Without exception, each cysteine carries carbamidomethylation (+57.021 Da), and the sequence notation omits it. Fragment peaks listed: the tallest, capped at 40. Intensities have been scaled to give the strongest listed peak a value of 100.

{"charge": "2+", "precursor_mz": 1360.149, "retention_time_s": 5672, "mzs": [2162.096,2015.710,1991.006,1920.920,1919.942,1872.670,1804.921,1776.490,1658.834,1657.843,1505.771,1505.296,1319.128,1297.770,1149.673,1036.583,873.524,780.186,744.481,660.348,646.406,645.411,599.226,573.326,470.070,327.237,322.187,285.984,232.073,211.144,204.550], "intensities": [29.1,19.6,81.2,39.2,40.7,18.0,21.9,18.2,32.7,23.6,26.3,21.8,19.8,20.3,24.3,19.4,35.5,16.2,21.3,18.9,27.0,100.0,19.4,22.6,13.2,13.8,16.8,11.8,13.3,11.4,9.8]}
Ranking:
1. ACVNNGIADFNSCFLYEVPLLFR, highly likely, 90%
Theoretical neutral mass: 2718.2934 Da; Backbone bonds with an ion: 10 of 22; Measured neutral mass: 2718.283 Da; Order not shown by the fragments: A1-C2, V3-A8, N11-F14, P19-L21, F22-R23
Identified fragments: {"322.19": "y2", "645.41": "y5", "744.48": "y6", "873.52": "y7", "1036.58": "y8", "1149.67": "y9", "1657.84": "y13", "1804.92": "y14", "1919.94": "y15", "232.07": "b2", "599.23": "b6-NH3", "211.14": "PL internal", "1658.83": "y13 isotope"}

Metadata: Digestion enzyme: trypsin. The data were collected using HCD fragmentation.